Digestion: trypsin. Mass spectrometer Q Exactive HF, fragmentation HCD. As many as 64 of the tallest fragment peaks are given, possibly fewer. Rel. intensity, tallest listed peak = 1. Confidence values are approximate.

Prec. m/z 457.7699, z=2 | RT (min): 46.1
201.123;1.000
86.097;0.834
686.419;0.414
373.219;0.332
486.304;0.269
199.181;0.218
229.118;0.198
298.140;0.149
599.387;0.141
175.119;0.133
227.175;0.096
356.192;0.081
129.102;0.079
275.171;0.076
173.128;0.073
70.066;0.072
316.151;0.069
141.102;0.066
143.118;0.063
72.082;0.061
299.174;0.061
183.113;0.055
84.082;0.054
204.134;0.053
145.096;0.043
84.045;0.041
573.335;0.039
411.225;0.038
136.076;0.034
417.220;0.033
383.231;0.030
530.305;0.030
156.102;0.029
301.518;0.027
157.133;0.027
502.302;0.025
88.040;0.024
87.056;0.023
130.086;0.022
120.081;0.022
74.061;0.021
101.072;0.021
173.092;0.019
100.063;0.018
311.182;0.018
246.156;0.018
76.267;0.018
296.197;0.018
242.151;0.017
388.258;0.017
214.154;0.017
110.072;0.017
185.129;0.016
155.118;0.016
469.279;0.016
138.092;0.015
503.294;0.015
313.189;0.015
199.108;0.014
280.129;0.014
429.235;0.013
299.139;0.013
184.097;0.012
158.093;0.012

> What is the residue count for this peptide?
The peptide is 8 residues long.

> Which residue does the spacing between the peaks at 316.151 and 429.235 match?
The two peaks differ by 113.084; this matches leucine or isoleucine (L/I), residue mass 113.084.

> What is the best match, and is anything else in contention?
1. DLSLLPTR, probability 99%

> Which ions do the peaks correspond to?
175.119 y1
373.219 y3
486.304 y4
599.387 y5
686.419 y6
229.118 b2
316.151 b3
429.235 b4
158.093 y1-NH3
356.192 y3-NH3
469.279 y4-NH3
298.140 b3-H2O
411.225 b4-H2O
88.040 a1
201.123 a2
199.108 PT internal
199.181 LL-CO internal
227.175 LL internal
70.066 imm(P)
74.061 imm(T)
86.097 imm(L/I)

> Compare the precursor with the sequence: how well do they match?
The deviation from the calculated m/z of 457.7689 is +2.1 ppm.